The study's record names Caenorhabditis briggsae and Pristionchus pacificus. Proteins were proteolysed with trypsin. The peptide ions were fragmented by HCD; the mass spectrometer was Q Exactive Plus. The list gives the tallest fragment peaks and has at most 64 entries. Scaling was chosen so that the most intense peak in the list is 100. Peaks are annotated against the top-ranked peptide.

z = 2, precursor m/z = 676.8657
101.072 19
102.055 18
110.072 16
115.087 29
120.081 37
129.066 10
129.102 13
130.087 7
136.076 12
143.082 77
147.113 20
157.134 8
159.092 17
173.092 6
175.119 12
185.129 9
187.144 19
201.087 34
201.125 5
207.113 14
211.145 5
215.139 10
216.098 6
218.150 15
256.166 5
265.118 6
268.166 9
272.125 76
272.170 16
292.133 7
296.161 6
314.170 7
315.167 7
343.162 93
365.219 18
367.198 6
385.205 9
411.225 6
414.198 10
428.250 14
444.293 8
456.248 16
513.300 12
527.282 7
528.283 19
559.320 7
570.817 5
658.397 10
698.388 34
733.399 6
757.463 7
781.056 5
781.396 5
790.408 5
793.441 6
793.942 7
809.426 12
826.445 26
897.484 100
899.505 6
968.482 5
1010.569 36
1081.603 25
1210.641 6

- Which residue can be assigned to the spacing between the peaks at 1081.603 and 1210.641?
  Subtraction gives 129.038, which matches the residue mass of glutamate (E) (129.043).

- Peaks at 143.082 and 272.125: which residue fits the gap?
  Observed difference: 129.043. Matching residue: glutamate (E). Residue mass: 129.043.

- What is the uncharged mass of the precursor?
  1351.717 Da, which is the difference m/z − 1.00728 multiplied by 2.

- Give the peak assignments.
  147.113: y1 +K, 218.150: y2 +A, 365.219: y3 +F, 528.283: y4 +Y, 698.388: y6 +GL, 826.445: y7 +Q, 897.484: y8 +A, 1010.569: y9 +I, 1081.603: y10 +A, 1210.641: y11 +E, 143.082: b2 +AA, 272.125: b3 +E, 343.162: b4 +A, 456.248: b5 +I, 527.282: b6 +A, 129.102: y1-H2O, 130.087: y1-NH3, 201.125: y2-NH3, 809.426: y7-NH3, 115.087: a2, 315.167: a4, 428.250: a5, 157.134: internal-AI-CO, 173.092: internal-AE-CO, 185.129: internal-AI, 201.087: internal-AE, 256.166: internal-AIA, 296.161: internal-EAI-H2O, 314.170: internal-EAI, 101.072: imm Q, 102.055: imm E, 120.081: imm F, 136.076: imm Y

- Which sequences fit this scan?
  - AAEAIAQGLYFAK - firm